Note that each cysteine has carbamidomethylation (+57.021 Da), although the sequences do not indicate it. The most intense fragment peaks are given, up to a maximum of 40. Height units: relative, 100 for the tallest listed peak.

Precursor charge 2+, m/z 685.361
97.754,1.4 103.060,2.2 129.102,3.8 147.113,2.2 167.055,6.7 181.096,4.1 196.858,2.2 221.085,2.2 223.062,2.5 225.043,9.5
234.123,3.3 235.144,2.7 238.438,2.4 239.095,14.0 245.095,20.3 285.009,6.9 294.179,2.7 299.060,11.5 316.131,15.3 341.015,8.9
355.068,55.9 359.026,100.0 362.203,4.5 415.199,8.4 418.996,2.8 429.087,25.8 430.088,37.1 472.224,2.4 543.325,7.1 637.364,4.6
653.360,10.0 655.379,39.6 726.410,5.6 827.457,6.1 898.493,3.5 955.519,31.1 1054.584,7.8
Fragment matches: 147.113 is y1, 362.203 is y4, 655.379 is y7, 726.410 is y8, 827.457 is y9, 898.493 is y10, 955.519 is y11, 1054.584 is y12, 245.095 is b2, 316.131 is b3, 415.199 is b4, 472.224 is b5, 129.102 is y1-H2O, 637.364 is y7-H2O, 181.096 is b2-CH4SO, 653.360 is precursor-CH4SO^2+, 294.179 is internal-PPV
Shortlist:
#1 M[Oxidation]PAVGATAPPVGSAK (99%)
Molecular formula: C59H100N16O19S; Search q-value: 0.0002; From protein: DUF4369 domain-containing protein (SAMN05444388_107100, A0A1M5QN41); Organism: Flavobacterium johnsoniae; Observed mass: 1368.707 Da

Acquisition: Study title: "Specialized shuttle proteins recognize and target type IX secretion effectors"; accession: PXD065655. Source organism: Flavobacterium johnsoniae. The sample: strain: CJ1827 (streptomycin-resistant derivative of ATCC 17061); material: cell lysate; medium: Casitone Yeast Extract (CYE); extract: anti-GFP co-immunoprecipitation after DSSO cross-linking. The digestion used trypsin. Measured on Q Exactive Plus. Where isotope peaks gave a fragment's charge, it was converted to its singly charged m/z.